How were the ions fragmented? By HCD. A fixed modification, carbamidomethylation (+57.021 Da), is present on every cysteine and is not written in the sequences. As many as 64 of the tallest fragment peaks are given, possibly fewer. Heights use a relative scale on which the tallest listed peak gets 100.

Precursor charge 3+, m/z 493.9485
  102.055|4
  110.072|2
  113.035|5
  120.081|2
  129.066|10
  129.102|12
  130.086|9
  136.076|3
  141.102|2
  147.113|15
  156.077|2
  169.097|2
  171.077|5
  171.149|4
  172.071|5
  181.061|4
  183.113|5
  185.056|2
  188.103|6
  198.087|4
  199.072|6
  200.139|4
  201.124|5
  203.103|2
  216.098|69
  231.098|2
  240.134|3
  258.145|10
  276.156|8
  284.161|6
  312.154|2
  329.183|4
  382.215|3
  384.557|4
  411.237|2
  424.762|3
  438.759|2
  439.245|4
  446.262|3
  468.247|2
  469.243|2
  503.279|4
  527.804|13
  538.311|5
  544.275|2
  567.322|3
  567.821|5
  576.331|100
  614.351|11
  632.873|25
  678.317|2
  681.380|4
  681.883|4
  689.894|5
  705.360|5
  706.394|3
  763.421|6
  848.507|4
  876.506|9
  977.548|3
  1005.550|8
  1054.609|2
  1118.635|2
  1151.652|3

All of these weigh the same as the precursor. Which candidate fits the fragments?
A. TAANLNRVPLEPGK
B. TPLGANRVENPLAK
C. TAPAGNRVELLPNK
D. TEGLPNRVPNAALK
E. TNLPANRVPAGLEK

(E)
Matching the b and y ions to the spectrum gives 2 for A, 2 for B, 2 for C, 3 for D and 12 for E.

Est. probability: 99%
Peak identities:
102.06 imm E
129.07 int. AG
129.10 y1-H2O
130.09 y1-NH3
141.10 int. PA-CO
147.11 y1
169.10 int. PA
188.10 a2
198.09 b2-H2O
199.07 b2-NH3
216.10 b2
258.15 y2-H2O
276.16 y2
312.15 b3-NH3
329.18 b3
384.56 y11³⁺
439.25 int. PANR
446.26 y4
468.25 int. PAGLE
527.80 y10²⁺
538.31 int. PANRV
567.32 y11-H2O²⁺
567.82 y11-NH3²⁺
576.33 y11²⁺
614.35 y6
632.87 y12²⁺
681.38 y13-NH3²⁺
681.88 y13-NH3²⁺ M+1
689.89 y13²⁺
1054.61 y10
1151.65 y11